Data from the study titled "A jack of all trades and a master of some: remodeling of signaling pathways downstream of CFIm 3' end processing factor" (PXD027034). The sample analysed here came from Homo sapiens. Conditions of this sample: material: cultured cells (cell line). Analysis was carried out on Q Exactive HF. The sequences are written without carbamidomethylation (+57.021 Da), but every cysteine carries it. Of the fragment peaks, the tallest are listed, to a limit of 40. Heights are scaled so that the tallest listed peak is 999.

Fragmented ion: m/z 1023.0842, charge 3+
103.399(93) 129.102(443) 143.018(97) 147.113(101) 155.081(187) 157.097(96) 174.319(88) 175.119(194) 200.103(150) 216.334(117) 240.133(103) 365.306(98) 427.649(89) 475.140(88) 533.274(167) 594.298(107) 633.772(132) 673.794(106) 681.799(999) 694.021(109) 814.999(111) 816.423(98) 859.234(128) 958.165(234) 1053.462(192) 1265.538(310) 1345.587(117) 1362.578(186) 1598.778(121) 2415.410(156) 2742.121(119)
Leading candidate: unknown
Neutral mass: 3066.231 Da